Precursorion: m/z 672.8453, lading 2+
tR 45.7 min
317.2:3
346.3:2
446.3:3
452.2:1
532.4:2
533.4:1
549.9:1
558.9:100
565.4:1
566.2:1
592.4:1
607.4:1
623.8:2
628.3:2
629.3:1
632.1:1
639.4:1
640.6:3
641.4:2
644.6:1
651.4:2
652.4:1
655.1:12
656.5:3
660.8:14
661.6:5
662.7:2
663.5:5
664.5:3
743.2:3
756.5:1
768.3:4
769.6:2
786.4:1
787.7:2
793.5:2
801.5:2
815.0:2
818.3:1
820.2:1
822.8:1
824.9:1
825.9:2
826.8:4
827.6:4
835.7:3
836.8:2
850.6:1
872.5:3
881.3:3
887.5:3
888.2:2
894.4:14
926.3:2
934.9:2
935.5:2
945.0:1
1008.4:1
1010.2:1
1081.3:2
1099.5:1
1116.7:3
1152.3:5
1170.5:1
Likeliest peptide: EVPM[Oxidation]AEIIEAAR [0.99]
Modified residues: oxidation on M4
Elemental formula: C57H97N15O20S
Precursor error: +0.4 ppm
Intensity explained: 44%
Bond coverage: 5 of 11
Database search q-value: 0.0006
Labelled peaks:
y10²⁺: 558.9
b7-H2O: 768.3
y4: 446.3
y10: 1116.7
y3: 317.2
y8: 872.5
y7: 801.5

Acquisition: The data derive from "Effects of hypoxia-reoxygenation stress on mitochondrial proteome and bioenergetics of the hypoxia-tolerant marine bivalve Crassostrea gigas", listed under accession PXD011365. The origin of the sample is Magallana gigas. The sample: material: gill mitochondria. Proteolysis was carried out with trypsin. Note that fragmentation was by CID. Fragment m/z values are accurate only to about 0.5.